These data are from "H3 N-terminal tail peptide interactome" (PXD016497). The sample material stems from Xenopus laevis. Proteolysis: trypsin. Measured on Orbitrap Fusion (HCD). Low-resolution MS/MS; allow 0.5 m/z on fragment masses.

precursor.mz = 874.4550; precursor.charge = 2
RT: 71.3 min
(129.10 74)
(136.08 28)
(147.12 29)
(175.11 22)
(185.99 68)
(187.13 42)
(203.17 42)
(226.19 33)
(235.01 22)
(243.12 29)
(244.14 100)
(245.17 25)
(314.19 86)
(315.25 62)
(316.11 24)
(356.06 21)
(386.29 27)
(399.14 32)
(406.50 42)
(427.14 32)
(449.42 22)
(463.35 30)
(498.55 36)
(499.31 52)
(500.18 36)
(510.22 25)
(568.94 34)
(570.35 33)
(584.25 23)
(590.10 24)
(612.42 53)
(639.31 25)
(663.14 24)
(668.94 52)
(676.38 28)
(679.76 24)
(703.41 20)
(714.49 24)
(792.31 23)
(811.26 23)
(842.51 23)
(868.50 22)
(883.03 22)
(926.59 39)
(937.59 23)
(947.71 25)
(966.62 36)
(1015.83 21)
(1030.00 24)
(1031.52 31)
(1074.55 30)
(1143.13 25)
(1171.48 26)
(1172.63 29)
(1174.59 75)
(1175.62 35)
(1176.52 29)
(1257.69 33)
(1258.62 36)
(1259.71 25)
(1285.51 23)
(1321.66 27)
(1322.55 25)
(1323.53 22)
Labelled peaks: 147.12 is y1, 244.14 is y2, 386.29 is y4, 499.31 is y5, 570.35 is y6, 811.26 is y8, 406.50 is y8++, 926.59 is y9, 1174.59 is y11, 1321.66 is y12, 129.10 is b2, 185.99 is b3, 314.19 is b4, 427.14 is b5, 937.59 is b9, 226.19 is y2-H2O, 1175.62 is y11 13C, 1322.55 is y12 13C
Putative peptide: AGGQIM(ox)TFDQLALAAPK (confidence 0.99)
Elemental formula: C77H126N20O24S; Monoisotopic mass: 1746.8975 Da; Precursor mass error: -1.1 ppm; Share of listed intensity explained: 38%; Cleavages seen: 12 of 16; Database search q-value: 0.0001; Measured neutral mass: 1746.895 Da; Order taken from the database: A1-G2, T7-F8, Q10-L11